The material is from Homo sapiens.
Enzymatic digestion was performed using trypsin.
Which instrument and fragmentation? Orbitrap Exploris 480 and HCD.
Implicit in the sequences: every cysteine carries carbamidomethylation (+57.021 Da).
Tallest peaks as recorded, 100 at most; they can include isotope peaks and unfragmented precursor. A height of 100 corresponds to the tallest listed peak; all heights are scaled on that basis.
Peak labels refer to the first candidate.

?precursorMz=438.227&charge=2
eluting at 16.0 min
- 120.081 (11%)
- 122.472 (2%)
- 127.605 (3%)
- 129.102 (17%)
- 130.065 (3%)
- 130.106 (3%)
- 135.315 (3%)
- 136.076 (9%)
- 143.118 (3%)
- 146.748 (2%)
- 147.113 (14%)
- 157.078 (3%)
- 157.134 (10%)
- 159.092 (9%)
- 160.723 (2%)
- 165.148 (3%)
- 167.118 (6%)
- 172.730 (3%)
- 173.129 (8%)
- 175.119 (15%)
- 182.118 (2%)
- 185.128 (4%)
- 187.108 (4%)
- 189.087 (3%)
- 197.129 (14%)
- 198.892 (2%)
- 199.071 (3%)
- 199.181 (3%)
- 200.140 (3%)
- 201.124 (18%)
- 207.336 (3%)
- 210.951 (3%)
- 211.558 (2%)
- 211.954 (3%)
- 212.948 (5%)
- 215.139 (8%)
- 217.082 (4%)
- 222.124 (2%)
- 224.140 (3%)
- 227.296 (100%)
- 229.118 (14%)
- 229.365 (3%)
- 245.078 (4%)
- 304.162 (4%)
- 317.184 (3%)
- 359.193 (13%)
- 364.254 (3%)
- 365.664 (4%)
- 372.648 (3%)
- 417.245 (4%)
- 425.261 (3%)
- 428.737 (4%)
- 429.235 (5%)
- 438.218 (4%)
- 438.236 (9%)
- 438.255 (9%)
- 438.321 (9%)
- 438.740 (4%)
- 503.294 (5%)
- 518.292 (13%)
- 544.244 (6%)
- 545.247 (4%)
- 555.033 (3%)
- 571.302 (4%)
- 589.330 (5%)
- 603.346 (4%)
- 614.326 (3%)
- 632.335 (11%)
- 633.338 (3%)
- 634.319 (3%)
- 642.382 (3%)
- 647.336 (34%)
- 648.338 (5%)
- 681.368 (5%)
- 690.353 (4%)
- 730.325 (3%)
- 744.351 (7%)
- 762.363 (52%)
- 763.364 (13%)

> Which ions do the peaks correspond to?
y1 at 175.119, y2 at 304.162, y3 at 417.245, y4 at 518.292, y5 at 647.336, y6 at 762.363, b2 at 229.118, y6-H2O at 744.351, a2 at 201.124, y5 isotope at 648.338, y6 isotope at 763.364

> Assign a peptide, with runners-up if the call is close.
IDETLER 99%

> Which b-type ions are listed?
b2.

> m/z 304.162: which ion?
Peak m/z 304.162 -> y2: the last 2 residues (ER), charge 1+.